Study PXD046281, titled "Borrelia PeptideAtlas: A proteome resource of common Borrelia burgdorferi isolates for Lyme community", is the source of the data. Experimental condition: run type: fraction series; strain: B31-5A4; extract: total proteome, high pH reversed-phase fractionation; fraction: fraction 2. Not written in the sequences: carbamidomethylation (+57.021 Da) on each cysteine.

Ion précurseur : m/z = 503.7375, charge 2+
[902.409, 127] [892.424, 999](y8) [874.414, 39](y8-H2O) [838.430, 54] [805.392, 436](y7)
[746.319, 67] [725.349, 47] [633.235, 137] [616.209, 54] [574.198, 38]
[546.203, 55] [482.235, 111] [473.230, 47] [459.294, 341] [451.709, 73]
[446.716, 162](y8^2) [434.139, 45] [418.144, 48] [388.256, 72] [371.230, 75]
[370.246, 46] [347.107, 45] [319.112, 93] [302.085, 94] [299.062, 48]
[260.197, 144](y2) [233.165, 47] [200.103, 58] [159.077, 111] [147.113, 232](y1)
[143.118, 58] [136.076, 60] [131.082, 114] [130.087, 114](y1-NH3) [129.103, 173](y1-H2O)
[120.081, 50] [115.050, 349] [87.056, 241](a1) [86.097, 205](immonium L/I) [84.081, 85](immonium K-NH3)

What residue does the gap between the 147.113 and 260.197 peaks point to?
The observed gap, 113.084, agrees with the residue mass of leucine or isoleucine (L/I), 113.084.

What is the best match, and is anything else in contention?
1) NSTEN(+0.98)EALK (probable, 95%)